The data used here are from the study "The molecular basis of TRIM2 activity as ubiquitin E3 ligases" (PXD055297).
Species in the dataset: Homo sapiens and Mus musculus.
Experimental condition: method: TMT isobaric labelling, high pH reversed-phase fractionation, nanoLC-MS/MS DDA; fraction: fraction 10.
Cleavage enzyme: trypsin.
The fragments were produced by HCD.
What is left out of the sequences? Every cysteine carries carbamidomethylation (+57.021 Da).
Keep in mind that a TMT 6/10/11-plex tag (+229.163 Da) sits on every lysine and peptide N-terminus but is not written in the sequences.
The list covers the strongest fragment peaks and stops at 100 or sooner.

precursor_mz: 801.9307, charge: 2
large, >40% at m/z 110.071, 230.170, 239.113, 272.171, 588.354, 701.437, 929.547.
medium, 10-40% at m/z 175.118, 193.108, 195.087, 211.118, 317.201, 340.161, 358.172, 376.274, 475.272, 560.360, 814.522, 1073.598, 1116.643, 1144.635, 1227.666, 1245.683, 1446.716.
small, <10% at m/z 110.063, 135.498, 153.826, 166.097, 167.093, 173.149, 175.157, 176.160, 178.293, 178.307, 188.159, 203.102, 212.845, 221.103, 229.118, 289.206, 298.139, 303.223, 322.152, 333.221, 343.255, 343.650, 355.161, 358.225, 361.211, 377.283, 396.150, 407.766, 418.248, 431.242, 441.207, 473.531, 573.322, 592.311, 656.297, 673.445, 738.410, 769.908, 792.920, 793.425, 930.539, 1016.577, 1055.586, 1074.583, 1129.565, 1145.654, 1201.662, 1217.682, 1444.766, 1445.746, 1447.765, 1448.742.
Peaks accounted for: [(358.172, "y3 +HTT"), (317.201, "b1 +S"), (418.248, "b2 +T"), (475.272, "b3 +G"), (588.354, "b4 +L"), (701.437, "b5 +I"), (814.522, "b6 +L"), (929.547, "b7 +D"), (1016.577, "b8 +S"), (1073.598, "b9 +G"), (1144.635, "b10 +A"), (1245.683, "b11 +T"), (203.102, "y2-H2O"), (340.161, "y3-H2O"), (441.207, "y4-H2O"), (656.297, "y7-H2O"), (1055.586, "b9-H2O"), (1227.666, "b11-H2O"), (289.206, "a1"), (560.360, "a4"), (673.445, "a5"), (1116.643, "a10"), (1217.682, "a11"), (792.920, "precursor-H2O++"), (211.118, "internal TH-CO"), (221.103, "internal TH-H2O"), (229.118, "internal LD"), (239.113, "internal TH"), (110.071, "imm. H"), (230.170, "cleaved tag"), (793.425, "precursor-H2O++ isotope")]
Matches: {"STGLILDSGATHTT": "secure"}
Calculated mass: 1601.8464 Da
Intensity explained: 71%
Bond coverage: 11 of 13
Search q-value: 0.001
Measured neutral mass: 1601.847 Da
Termini: one end was not made by the enzyme